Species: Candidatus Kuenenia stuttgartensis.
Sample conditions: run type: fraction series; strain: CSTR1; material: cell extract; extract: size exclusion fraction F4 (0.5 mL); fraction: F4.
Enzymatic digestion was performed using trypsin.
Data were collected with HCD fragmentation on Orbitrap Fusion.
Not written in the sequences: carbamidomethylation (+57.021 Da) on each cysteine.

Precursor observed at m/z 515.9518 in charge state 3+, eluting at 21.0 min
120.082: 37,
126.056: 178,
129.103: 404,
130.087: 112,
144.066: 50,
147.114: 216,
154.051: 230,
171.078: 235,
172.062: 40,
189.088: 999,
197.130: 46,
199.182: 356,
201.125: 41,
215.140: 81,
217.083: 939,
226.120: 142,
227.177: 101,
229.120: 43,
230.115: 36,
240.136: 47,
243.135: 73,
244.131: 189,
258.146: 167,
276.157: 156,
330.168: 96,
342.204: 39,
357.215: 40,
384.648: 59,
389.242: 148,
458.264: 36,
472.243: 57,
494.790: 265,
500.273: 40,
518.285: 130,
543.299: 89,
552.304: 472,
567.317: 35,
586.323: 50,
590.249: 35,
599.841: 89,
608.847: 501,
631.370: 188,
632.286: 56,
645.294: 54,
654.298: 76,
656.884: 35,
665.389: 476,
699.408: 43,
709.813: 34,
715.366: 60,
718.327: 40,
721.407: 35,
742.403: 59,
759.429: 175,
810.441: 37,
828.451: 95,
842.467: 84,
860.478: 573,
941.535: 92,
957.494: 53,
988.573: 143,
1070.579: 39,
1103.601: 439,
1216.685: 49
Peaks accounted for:
  147.114 y(1)+
  276.157 y(2)+
  389.242 y(3)+
  518.285 y(4)+
  631.370 y(5)+
  759.429 y(6)+
  860.478 y(7)+
  988.573 y(8)+
  494.790 y(8)++
  1103.601 y(9)+
  552.304 y(9)++
  1216.685 y(10)+
  608.847 y(10)++
  665.389 y(11)++
  217.083 b(2)+
  330.168 b(3)+
  129.103 y(1)-H2O+
  130.087 y(1)-NH3+
  258.146 y(2)-H2O+
  500.273 y(4)-H2O+
  742.403 y(6)-NH3+
  842.467 y(7)-H2O+
  543.299 y(9)-H2O++
  599.841 y(10)-H2O++
  189.088 a(2)+
  199.182 II-CO internal
  201.125 ID-CO internal
  215.140 EI-CO internal
  227.177 II internal
  229.120 ID internal
  230.115 TQ internal
  243.135 EI internal
  244.131 DK internal
  342.204 IID internal
  357.215 IDK internal
  458.264 IDKT internal
  472.243 TQLE internal
Candidate: SEIIDKTQLEIEK - 0.99
Molecular formula: C67H116N16O25
Bonds covered: 11 of 12
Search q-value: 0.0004
From protein: DNA-directed RNA polymerase subunit beta' (rpoC, Q1Q127)
Residues: 648-660
Protein's organism: Kuenenia stuttgartiensis
Neutral mass: 1544.834 Da